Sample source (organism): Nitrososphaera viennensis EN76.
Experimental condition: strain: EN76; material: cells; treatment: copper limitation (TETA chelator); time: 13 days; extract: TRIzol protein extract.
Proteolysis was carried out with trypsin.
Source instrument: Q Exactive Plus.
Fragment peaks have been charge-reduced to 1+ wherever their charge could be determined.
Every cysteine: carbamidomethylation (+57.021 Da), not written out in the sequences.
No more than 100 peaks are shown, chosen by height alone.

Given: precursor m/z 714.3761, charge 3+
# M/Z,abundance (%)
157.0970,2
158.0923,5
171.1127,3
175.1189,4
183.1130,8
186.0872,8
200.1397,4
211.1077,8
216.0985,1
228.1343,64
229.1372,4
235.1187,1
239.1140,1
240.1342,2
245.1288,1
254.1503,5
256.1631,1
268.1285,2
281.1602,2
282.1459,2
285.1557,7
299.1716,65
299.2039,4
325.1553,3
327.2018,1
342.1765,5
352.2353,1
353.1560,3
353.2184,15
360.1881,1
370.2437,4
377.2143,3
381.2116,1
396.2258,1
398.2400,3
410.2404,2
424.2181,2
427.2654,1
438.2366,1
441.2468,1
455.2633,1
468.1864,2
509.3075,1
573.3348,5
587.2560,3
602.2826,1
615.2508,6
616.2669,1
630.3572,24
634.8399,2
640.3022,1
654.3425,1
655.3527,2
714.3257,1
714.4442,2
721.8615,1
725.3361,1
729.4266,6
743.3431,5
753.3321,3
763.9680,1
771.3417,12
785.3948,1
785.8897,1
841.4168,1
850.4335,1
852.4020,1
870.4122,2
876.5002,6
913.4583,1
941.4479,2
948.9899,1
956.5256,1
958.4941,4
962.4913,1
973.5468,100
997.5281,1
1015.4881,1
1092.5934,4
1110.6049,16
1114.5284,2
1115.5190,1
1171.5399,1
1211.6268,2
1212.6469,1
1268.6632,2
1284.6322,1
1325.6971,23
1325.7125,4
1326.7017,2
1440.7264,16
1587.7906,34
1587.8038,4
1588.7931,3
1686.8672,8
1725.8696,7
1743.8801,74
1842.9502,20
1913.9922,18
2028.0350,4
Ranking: {"INAVGVFDGGTHPFVGPVTTR": "secure, 99%"}
Mass error: -0.0 ppm; Intensity explained: 86%; Bonds covered: 17 of 20; Protein: Translation initiation factor 5A (eIF-5A, A0A060HQQ8); Observed mass: 2140.106 Da
What each peak is: y(9) at 973.5468; y(17) at 1743.8801; b(3) at 299.1716; b(2) at 228.1343; y(15) at 1587.7906; y(6) at 630.3572; y(13) at 1325.6971; y(18) at 1842.9502; y(19) at 1913.9922; y(10) at 1110.6049; y(14) at 1440.7264; VGPV internal at 353.2184; b(2)-NH3 at 211.1077; NA internal at 186.0872; y(16) at 1686.8672; NAV internal at 285.1557; y(17)-H2O at 1725.8696; y(7) at 729.4266; y(8) at 876.5002; VGP internal at 254.1503; y(5) at 573.3348; y(1)-NH3 at 158.0923; NAVG internal at 342.1765; y(20) at 2028.0350; y(1) at 175.1189; a(4) at 370.2437; b(2) M+1 at 229.1372; a(2) at 200.1397; y(10)-H2O at 1092.5934; y(3) at 377.2143; GGTH internal at 353.1560; y(15) M+1 at 1588.7931; b(4) at 398.2400; AV internal at 171.1127; b(3)-H2O at 281.1602; VG internal at 157.0970; y(13) M+1 at 1326.7017; b(3)-NH3 at 282.1459; y(12)++ at 634.8399; GGT internal at 216.0985; y(15)-H2O++ at 785.3948; AVGV internal at 327.2018; PF internal at 245.1288; y(13)-H2O++ at 654.3425; b(4)-NH3 at 381.2116; TH internal at 239.1140; HP internal at 235.1187; b(5) at 455.2633; y(19)-NH3++ at 948.9899; a(5) at 427.2654; b(5)-NH3 at 438.2366; y(3)-NH3 at 360.1881; y(9)-NH3 at 956.5256; y(15)-H2O++ M+1 at 785.8897